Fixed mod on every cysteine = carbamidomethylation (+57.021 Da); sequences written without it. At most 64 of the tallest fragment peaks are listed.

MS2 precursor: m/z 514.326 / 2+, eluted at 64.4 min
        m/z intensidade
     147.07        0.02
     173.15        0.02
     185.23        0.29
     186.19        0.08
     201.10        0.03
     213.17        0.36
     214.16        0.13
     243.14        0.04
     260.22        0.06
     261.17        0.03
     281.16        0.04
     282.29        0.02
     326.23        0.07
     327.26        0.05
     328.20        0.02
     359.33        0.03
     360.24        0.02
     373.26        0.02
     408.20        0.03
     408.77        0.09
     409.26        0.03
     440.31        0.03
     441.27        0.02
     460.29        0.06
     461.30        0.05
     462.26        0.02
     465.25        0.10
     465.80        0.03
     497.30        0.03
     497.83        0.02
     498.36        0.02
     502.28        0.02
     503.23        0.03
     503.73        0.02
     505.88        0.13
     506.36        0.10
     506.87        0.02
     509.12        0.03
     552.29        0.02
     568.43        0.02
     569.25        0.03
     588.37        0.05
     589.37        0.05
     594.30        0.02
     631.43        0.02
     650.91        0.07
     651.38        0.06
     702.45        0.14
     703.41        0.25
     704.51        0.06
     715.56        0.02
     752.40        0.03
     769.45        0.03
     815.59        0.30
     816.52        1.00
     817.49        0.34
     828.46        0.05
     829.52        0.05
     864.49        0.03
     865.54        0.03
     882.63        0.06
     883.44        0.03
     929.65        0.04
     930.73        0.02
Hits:
* VLLNQTVLK 99%
Formula: C47H86N12O13 | Theoretical neutral mass: 1026.6437 Da | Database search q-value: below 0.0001 | From protein: ABC transporter domain-containing protein (AB1Y20_005877, A0AB34J0P1) | Residues: 424-432 | Organism: Prymnesium parvum | Neutral mass: 1026.637 Da | Residues the ladder does not order: none
What each peak is: 147.07 = y1, 185.23 = a2, 213.17 = b2, 243.14 = y2-NH3, 260.22 = y2, 326.23 = b3, 359.33 = y3, 440.31 = b4, 460.29 = y4, 465.25 = y8^2, 568.43 = b5, 588.37 = y5, 651.38 = b6-H2O, 702.45 = y6, 815.59 = y7, 864.49 = b8-NH3

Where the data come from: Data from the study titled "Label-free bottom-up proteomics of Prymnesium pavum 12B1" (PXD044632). Biological source: Prymnesium parvum. Experimental condition: strain: 12B1; material: lyophilized cell pellet; extract: tryptic peptides (urea/SDS lysate). Enzyme: trypsin. Fragmentation by CID; spectra measured on Orbitrap Fusion. Fragments were measured at unit resolution, so match them within 0.5 m/z.